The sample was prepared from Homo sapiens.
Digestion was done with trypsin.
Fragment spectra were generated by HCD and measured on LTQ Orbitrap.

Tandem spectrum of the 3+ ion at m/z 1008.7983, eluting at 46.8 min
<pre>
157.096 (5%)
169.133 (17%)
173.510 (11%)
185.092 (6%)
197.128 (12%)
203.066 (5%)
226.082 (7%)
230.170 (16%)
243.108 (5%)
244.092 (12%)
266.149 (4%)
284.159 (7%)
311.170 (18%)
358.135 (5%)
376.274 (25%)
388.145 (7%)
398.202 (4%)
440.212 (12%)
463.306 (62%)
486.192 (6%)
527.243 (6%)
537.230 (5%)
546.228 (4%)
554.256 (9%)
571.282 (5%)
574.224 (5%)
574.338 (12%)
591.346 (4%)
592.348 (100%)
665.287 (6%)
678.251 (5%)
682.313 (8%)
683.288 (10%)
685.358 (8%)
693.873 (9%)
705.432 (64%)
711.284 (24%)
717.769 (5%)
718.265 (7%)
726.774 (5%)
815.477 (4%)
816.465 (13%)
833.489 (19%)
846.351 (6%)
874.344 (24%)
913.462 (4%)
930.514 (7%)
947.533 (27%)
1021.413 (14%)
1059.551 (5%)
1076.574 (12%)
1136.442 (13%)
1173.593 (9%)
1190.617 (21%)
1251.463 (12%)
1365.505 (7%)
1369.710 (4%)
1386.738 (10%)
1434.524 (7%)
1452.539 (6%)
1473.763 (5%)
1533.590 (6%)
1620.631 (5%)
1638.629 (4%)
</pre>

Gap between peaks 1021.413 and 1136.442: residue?
The gap is 115.029, which matches aspartate (D), residue mass 115.027.

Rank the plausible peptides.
{"DSGQWHYFDDNSVSPVNENQIESK(+229.16)": 0.99}

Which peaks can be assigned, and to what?
y1 +K(+229.16): 376.274
y2 +S: 463.306
y3 +E: 592.348
y4 +I: 705.432
y5 +Q: 833.489
y6 +N: 947.533
y7 +E: 1076.574
y8 +N: 1190.617
y10 +PV: 1386.738
y10²⁺: 693.873
y11 +S: 1473.763
b2 +DS: 203.066
b4 +GQ: 388.145
b5 +W: 574.224
b6 +H: 711.284
b7 +Y: 874.344
b8 +F: 1021.413
b9 +D: 1136.442
b10 +D: 1251.463
b11 +N: 1365.505
b12 +S: 1452.539
b12²⁺: 726.774
b14 +VS: 1638.629
y3-H2O: 574.338
y5-H2O: 815.477
y5-NH3: 816.465
y6-NH3: 930.514
y7-NH3: 1059.551
y8-NH3: 1173.593
y10-NH3: 1369.710
y10-NH3²⁺: 685.358
b12-H2O: 1434.524
b12-H2O²⁺: 717.769
b12-NH3²⁺: 718.265
b13-H2O: 1533.590
b14-H2O: 1620.631
a5: 546.228
a6: 683.288
a7: 846.351
internal-SP-CO: 157.096
internal-PV-CO: 169.133
internal-SP: 185.092
internal-PV: 197.128
internal-NE-H2O: 226.082
internal-NQ: 243.108
internal-NE: 244.092
internal-VSP-H2O: 266.149
internal-VSP: 284.159
internal-PVN: 311.170
internal-NEN: 358.135
internal-SPVN: 398.202
internal-PVNE: 440.212
internal-NENQ: 486.192
internal-PVNEN: 554.256
internal-PVNENQ: 682.313
cleaved tag: 230.170

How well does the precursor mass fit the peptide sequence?
-0.2 ppm, based on a calculated m/z of 1008.7985.

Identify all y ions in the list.
y1, y2, y3, y4, y5, y6, y7, y8, y10 and y11.

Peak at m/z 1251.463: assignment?
m/z 1251.463 is b10: the first 10 residues (DSGQWHYFDD), charge 1+.

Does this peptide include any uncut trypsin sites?
There are none.